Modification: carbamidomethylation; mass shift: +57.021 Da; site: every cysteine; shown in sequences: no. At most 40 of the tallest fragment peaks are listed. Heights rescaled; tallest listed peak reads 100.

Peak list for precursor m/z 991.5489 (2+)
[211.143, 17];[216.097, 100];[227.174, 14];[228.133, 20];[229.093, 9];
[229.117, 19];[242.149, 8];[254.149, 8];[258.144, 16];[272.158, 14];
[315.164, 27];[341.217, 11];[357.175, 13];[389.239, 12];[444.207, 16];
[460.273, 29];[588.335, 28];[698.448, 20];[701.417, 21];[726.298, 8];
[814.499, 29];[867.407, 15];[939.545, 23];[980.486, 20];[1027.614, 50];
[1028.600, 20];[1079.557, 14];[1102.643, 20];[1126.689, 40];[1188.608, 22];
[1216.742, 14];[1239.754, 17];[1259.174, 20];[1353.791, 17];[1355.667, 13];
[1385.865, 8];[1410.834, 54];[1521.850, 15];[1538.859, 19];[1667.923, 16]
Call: SQVEQGNLVNVLLQALEK
Match probability: 99%
Other candidates: -
Mods: none
Molecular formula: C86H148N24O29
Intensity explained: 67%
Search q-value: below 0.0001
Source protein: Uncharacterized protein (PTTT1_LOCUS12423, A0A8J9SS20)
Protein positions: 347-364
Neutral mass: 1981.083 Da
Matched peaks:
216.097: b2
227.174: internal LL
228.133: internal QV
229.117: internal VE
242.149: internal LQ
258.144: y2-H2O
315.164: b3
357.175: internal QVE
389.239: y3
444.207: b4
460.273: y4
588.335: y5
701.417: y6
726.298: b7-NH3
814.499: y7
1027.614: y9
1126.689: y10
1239.754: y11
1353.791: y12
1410.834: y13
1521.850: y14-NH3
1667.923: y15
Another precursor seems to contribute: GITVNAICPGYIESDMTAVLDEAYLEK, charge 3, m/z 991.49; its peaks: b3 272.158, y7 867.407, y8 980.486, y9 1079.557

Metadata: The biological source of the sample is Phaeodactylum tricornutum. Recorded for this sample: material: cells. For digestion, trypsin was used. MS used: Q Exactive Plus.